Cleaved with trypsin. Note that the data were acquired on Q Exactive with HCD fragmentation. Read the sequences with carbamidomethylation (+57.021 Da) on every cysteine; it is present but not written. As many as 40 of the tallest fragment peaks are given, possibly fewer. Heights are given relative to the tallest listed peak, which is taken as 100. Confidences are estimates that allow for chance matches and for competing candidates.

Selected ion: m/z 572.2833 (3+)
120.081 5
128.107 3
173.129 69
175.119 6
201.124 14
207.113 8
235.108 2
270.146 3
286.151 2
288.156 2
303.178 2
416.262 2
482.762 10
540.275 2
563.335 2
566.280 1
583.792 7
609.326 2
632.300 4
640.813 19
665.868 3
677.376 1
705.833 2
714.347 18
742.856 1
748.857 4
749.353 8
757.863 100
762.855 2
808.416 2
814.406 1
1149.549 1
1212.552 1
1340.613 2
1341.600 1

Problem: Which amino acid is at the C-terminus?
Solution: Arginine, symbol R.

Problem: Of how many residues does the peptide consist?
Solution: 14 residues long.

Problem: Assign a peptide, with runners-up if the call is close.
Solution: SLSFNSDRMNFLQR
How sure: 0.99

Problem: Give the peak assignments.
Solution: 757.863 [y(12)^2+], 173.129 [a(2)], 640.813 [y(10)^2+], 714.347 [y(11)^2+], 201.124 [b(2)], 482.762 [y(7)^2+], 207.113 [internal SF-CO], 749.353 [y(12)-NH3^2+], 583.792 [y(9)^2+], 175.119 [y(1)], 120.081 [imm F], 748.857 [y(12)-H2O^2+], 632.300 [y(10)-NH3^2+], 270.146 [b(3)-H2O], 288.156 [b(3)], 416.262 [y(3)], 303.178 [y(2)], 235.108 [internal SF], 563.335 [y(4)], 286.151 [y(2)-NH3], 808.416 [y(6)], 705.833 [y(11)-NH3^2+], 540.275 [y(8)^2+], 814.406 [y(13)^2+], 677.376 [y(5)], 1149.549 [y(9)-NH3], 566.280 [precursor-H2O^3+]

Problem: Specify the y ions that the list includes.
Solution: y1, y2, y3, y4, y5, y6, y7, y8, y9, y10, y11, y12 and y13.

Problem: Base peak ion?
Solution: m/z 757.863, ion y(12)^2+, the last 12 residues (SFNSDRMNFLQR), charge 2+.